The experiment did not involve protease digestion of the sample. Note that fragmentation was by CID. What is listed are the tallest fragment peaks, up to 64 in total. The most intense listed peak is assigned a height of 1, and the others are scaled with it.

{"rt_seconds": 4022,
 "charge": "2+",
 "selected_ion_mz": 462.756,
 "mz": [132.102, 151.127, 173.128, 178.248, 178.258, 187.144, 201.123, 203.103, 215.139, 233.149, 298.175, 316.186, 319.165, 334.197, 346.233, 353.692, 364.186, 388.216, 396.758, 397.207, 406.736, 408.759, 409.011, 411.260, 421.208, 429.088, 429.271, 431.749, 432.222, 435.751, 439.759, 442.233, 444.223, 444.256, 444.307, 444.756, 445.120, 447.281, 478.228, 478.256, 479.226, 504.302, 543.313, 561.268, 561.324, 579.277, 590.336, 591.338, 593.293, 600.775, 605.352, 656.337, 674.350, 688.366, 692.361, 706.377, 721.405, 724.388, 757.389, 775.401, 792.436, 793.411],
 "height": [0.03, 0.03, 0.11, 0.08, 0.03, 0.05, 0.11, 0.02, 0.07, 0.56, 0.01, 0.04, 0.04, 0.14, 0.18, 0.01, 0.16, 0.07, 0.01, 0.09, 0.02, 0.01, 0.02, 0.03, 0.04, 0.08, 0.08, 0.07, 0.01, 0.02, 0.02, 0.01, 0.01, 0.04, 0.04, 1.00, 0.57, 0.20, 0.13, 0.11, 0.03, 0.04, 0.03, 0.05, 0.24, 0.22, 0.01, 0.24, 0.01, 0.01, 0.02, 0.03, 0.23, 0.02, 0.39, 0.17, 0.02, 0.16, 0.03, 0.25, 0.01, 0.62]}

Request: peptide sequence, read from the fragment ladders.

Precursor at m/z 462.756 and 2+, hence neutral mass 923.497 Da.

Series: y; read from: C-terminus; start: water plus a proton (19.018):
y1 132.102: +113.084 = L/I
y2 233.149: +101.047 = T
y3 346.233: +113.084 = L/I
y4 447.281: +101.048 = T
y5 504.302: +57.021 = G
y6 561.324: +57.022 = G
y7 724.388: +163.064 = Y
MH+ minus the last y ion: 200.12 = a gap (could be L/I + S, or T + V, in either order)

In the b series, reading runs from the N-terminus and begins at a proton (1.007):
b2 201.123: +200.116 = a gap (could be L/I + S, or T + V, in either order)
b3 364.186: +163.063 = Y
b4 421.208: +57.022 = G
b5 478.228: +57.020 = G
b6 579.277: +101.049 = T
b7 692.361: +113.084 = L/I
b8 793.411: +101.050 = T
Last b ion to whole peptide (MH+, less water): 113.08 = L/I

Result: [200.116]YGGTLTL, incomplete where a mass is shown. Read L as L or I.

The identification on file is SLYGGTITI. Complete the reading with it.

The gap of 200.116 is SL, calculated 200.116.
Whole peptide: calculated 923.496 Da, measured 923.497.

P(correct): 0.99
What each peak is:
132.102  y1
233.149  y2
346.233  y3
447.281  y4
504.302  y5
561.324  y6
724.388  y7
201.123  b2
364.186  b3
421.208  b4
478.228  b5
579.277  b6
692.361  b7
793.411  b8
215.139  y2-H2O
429.271  y4-H2O
543.313  y6-H2O
706.377  y7-H2O
561.268  b6-H2O
674.350  b7-H2O
775.401  b8-H2O
173.128  a2
298.175  internal TIT-H2O
316.186  internal TIT